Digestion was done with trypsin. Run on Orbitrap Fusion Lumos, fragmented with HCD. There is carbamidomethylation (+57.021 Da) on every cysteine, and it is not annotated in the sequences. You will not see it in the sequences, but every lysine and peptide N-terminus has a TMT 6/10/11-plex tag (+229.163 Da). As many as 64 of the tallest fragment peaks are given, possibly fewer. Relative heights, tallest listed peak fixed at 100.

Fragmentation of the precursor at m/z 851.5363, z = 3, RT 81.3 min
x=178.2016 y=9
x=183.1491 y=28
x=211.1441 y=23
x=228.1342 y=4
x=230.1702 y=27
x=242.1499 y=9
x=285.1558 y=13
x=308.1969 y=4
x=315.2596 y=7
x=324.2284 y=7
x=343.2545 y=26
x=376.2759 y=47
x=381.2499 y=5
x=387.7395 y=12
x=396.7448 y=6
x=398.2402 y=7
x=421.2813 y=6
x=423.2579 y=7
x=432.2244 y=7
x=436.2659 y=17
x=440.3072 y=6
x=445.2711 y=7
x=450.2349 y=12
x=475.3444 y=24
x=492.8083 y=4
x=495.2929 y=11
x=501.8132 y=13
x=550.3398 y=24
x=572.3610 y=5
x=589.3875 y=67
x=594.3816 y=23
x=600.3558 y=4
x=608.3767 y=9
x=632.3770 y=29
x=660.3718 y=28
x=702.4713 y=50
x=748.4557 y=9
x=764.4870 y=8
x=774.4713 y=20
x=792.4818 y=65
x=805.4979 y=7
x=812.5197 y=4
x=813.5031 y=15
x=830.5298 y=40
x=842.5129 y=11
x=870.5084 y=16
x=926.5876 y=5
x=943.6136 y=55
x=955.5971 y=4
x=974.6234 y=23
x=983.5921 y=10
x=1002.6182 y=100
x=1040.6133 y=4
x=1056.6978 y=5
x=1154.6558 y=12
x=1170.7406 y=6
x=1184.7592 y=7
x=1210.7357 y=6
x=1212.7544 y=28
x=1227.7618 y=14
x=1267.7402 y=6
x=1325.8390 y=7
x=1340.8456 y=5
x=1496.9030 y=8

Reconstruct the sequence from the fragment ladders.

A precursor at m/z 851.5363 with charge 3+ means a neutral mass of 2551.587 Da.

The y ladder begins at 19.018 (water plus a proton) and is read from the C-terminus:
y1 376.2759: +357.2581 = K(+229.16)
y2 475.3444: +99.0685 = V
y3 589.3875: +114.0431 = N
y4 702.4713: +113.0838 = L/I
y5 830.5298: +128.0585 = Q
y6 943.6136: +113.0838 = L/I
y7 1056.6978: +113.0842 = L/I
y8 1170.7406: +114.0428 = N
y9 1227.7618: +57.0212 = G
y10 1340.8456: +113.0838 = L/I
Difference between MH+ and the last y ion: 1211.75 = an unread stretch

b series, reading in from the N-terminus, initial value a proton (1.007):
b1 343.2545: +342.2472 = L/I with the terminal +229.16
b2 440.3072: +97.0527 = P
b4 594.3816: +154.0744 = maybe G + P; order not shown
b6 792.4818: +198.1002 = maybe P + T; order not shown
b8 1002.6182: +210.1364 = maybe L/I + P; order not shown
b10 1212.7544: +210.1362 = maybe L/I + P; order not shown
b11 1325.8390: +113.0846 = L/I
b13 1496.9030: +171.0640 = maybe G + N; order not shown

Putting the steps together: LP[gap 154.0744][gap 198.1002][gap 210.1364][gap 210.1362]LGNLLQLNVK. This is not a full sequence. I and L are not distinguished.

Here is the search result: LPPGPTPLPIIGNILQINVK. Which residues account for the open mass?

PG weighs 154.074, for the gap of 154.0744.
PT weighs 198.100, for the gap of 198.1002.
PL weighs 210.137, for the gap of 210.1364.
PI weighs 210.137, for the gap of 210.1362.
Total: 2551.587 Da calculated, 2551.587 Da from the precursor.

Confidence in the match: confident
Peak identities:
internal PL-CO 183.1491
internal PL 211.1441
internal NI 228.1342
intact tag 230.1702
internal LQ 242.1499
internal IGN 285.1558
internal PLP 308.1969
a1 315.2596
internal LPI 324.2284
b1 343.2545
y1 376.2759
internal PIIG 381.2499
internal IIGN 398.2402
internal PLPI 421.2813
b2 440.3072
internal PPGPT 450.2349
y2 475.3444
internal PIIGN 495.2929
y3-NH3 572.3610
y3 589.3875
b4 594.3816
internal PIIGNI 608.3767
y4 702.4713
a6 764.4870
b6-H2O 774.4713
b6 792.4818
y5-NH3 813.5031
y5 830.5298
y6-NH3 926.5876
y6 943.6136
a8 974.6234
b8 1002.6182
y7 1056.6978
y8 1170.7406
a10 1184.7592
y9-NH3 1210.7357
b10 1212.7544
y9 1227.7618
b11 1325.8390
y10 1340.8456
b13 1496.9030